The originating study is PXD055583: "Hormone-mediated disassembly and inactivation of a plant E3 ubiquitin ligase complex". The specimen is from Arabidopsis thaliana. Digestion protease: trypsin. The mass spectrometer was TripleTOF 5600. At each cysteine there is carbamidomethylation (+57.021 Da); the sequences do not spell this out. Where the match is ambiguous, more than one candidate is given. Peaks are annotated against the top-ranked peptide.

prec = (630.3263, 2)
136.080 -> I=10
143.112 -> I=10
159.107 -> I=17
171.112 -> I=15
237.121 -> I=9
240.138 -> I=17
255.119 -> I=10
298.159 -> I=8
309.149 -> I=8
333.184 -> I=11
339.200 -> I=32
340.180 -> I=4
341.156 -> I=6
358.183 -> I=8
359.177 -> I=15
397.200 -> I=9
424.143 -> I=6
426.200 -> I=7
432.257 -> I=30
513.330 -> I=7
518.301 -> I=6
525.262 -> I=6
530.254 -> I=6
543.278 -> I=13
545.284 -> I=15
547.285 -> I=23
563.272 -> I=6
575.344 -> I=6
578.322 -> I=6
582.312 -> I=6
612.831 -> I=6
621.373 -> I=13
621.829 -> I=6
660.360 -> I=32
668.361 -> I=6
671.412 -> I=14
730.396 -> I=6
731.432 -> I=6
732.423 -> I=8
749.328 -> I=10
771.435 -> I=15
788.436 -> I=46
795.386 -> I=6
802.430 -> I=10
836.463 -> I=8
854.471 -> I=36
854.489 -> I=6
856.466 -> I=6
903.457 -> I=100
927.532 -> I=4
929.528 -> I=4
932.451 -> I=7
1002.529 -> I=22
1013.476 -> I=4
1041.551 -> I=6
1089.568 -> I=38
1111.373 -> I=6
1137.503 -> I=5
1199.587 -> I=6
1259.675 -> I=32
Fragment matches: 903.457 [y8], 788.436 [y7], 1089.568 [y10], 339.200 [b4-H2O], 660.360 [y6], 432.257 [y4], 547.285 [y5], 1002.529 [y9], 240.138 [b3-H2O], 545.284 [y10^2], 171.112 [b2], 333.184 [y3], 530.254 [y5-NH3], 621.829 [precursor-NH3^2]
Suggested sequence: GLSVDQIDVASR
Certainty: fairly high
Mods: none | Theoretical neutral mass: 1258.6517 Da | Precursor error: -10.9 ppm | Bond coverage: 8 of 11 | Neutral mass: 1258.638 Da | Order not fixed by the main ion series: G1-L2, A10-R12